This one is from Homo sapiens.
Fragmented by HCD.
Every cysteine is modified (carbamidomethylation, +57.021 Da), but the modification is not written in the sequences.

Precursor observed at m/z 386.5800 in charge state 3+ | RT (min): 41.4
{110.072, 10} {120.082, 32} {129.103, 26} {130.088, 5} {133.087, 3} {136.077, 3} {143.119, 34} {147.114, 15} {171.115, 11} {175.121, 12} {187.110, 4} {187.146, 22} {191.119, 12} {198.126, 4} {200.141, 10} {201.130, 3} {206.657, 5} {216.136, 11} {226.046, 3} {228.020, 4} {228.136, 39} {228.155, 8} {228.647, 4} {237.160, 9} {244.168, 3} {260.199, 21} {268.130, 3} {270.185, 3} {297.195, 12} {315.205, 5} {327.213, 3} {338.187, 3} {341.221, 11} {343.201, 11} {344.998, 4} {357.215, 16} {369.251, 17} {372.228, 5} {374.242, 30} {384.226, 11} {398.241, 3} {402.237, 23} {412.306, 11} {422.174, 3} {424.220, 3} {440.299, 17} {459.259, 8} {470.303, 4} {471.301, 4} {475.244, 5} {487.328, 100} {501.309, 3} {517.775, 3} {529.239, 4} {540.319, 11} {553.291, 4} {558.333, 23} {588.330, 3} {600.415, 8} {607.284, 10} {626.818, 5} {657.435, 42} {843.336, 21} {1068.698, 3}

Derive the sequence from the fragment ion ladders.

The neutral mass calculated from the precursor m/z 386.5800 and charge 3+ is 1156.718 Da.

Series: y; read from: C-terminus; start: water plus a proton (19.018):
y1 147.114: +128.096 = K
y2 260.199: +113.085 = L/I
y3 374.242: +114.043 = N
y4 487.328: +113.086 = L/I
y5 600.415: +113.087 = L/I
y6 657.435: +57.020 = G
Taking the last y ion from MH+ leaves 500.29 = an unassigned stretch

The b series goes from the N-terminus, and its starting value is a proton (1.007):
b2 216.136: +215.129 = possibly K + S
b3 315.205: +99.069 = V
b4 402.237: +87.032 = S
b5 501.309: +99.072 = V
b6 558.333: +57.024 = G

So far the sequence reads <gap 215.129>VSVGLLNLK, with masses in place of the unread parts. L is written for L/I.

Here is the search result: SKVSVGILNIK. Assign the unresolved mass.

215.129: SK, 215.127 by calculation
The whole peptide comes to 1156.718 Da, against 1156.718 measured.

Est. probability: 90%
Interpreted peaks: y1-H2O = 129.10, y1-NH3 = 130.09, int GI-CO = 143.12, y1 = 147.11, int GI = 171.12, int VS = 187.11, b2-H2O = 198.13, int LN-CO = 200.14, b2 = 216.14, int LN = 228.14, y4++ = 244.17, y2 = 260.20, int VGI = 270.19, b3-H2O = 297.20, b3 = 315.21, int ILN = 341.22, int VSVG = 343.20, y3-NH3 = 357.22, y3 = 374.24, b4-H2O = 384.23, int GILN = 398.24, b4 = 402.24, y4-NH3 = 470.30, y4 = 487.33, b5 = 501.31, b6-H2O = 540.32, b6 = 558.33, y5 = 600.42, y6 = 657.44